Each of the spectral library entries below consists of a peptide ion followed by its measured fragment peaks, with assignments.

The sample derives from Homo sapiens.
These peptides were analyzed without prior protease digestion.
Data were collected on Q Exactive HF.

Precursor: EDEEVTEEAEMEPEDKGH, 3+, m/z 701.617
147.076, int 21
156.077, int 20 y1
171.077, int 14
173.092, int 12
175.072, int 17
181.062, int 12
186.124, int 20
199.071, int 15
201.124, int 12
213.093, int 13
216.135, int 24
217.081, int 15 a2
223.108, int 14
227.066, int 27 b2-18
231.100, int 25
241.081, int 35
245.078, int 18 b2
259.092, int 34
303.509, int 13
341.192, int 12 y3
341.660, int 12 y6(2+)
356.110, int 29 b3-18
456.220, int 15 y4
470.221, int 14 internal-PEDK
485.155, int 20 b4-18
527.239, int 13
627.271, int 12 y11-18(2+)
629.002, int 14
633.342, int 12
636.293, int 11
647.334, int 11
673.318, int 14
681.313, int 20
682.315, int 100 y6
684.313, int 19
691.337, int 14
692.330, int 21
695.689, int 11
695.997, int 11
751.318, int 36 y13(2+)
751.809, int 19
768.347, int 12
776.378, int 18
782.053, int 16
787.330, int 13
792.355, int 14
793.338, int 22 y7-18
794.363, int 13
802.347, int 11
806.073, int 13
806.390, int 13
810.437, int 14
811.366, int 17 y7
812.364, int 18 y7+i
813.344, int 13
828.368, int 14
829.368, int 17
830.425, int 12
874.451, int 13
888.436, int 13
899.380, int 12
942.417, int 40 y8
1071.424, int 28 y9
1142.469, int 21 y10
Probability: 99%